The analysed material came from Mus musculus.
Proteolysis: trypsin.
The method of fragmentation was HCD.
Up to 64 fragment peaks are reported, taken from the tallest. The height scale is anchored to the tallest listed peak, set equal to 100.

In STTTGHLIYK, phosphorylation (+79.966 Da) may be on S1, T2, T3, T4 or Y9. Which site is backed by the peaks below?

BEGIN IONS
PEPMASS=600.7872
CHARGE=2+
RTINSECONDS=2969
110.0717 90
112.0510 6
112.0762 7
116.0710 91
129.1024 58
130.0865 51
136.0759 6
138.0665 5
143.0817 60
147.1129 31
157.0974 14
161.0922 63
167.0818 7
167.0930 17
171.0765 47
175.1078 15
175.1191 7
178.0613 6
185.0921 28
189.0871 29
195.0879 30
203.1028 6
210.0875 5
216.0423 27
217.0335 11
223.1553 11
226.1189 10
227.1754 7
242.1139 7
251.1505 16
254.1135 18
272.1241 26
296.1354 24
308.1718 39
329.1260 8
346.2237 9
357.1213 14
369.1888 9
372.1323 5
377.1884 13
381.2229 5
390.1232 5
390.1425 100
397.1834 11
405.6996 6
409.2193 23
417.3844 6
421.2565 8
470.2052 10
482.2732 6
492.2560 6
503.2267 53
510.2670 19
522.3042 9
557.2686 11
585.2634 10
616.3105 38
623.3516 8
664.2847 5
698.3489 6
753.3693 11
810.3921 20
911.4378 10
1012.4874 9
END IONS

Agreement with y2+ at 390.1425, y3+ at 503.2267 and y4+ at 616.3105 is found for Y9 but not for T4. When tested against y2+ at 390.1425, y3+ at 503.2267 and y4+ at 616.3105, the placement at Y9 holds and the placement at T3 does not. Y9 fits y2+ at 390.1425, y3+ at 503.2267 and y4+ at 616.3105; the alternative, T2, fails to. Site = Y9; peptide = STTTGHLIY[+79.9663]K.

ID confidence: very strong
Labelled peaks:
m/z 110.0717: imm(H)
m/z 129.1024: y1-H2O+
m/z 130.0865: y1-NH3+
m/z 136.0759: imm(Y)
m/z 147.1129: y1+
m/z 161.0922: a2+
m/z 167.0930: internal-GH-CO
m/z 171.0765: b2-H2O+
m/z 175.1078: internal-TT-CO
m/z 185.0921: internal-TT-H2O
m/z 189.0871: b2+
m/z 195.0879: internal-GH
m/z 203.1028: internal-TT
m/z 216.0423: imm(Y(ph))
m/z 223.1553: internal-HL-CO
m/z 227.1754: internal-LI
m/z 251.1505: internal-HL
m/z 272.1241: b3-H2O+
m/z 296.1354: internal-TGH
m/z 308.1718: internal-GHL
m/z 329.1260: internal-IY[+79.9663]-CO
m/z 357.1213: internal-IY[+79.9663]
m/z 372.1323: y2-H2O+
m/z 377.1884: y5++
m/z 390.1425: y2+
m/z 397.1834: y6-NH3++
m/z 405.6996: y6++
m/z 409.2193: internal-TGHL
m/z 421.2565: internal-GHLI
m/z 470.2052: internal-LIY[+79.9663]
m/z 503.2267: y3+
m/z 557.2686: y9++
m/z 585.2634: b6+
m/z 616.3105: y4+
m/z 698.3489: b7+
m/z 753.3693: y5+
m/z 810.3921: y6+
m/z 911.4378: y7+
m/z 1012.4874: y8+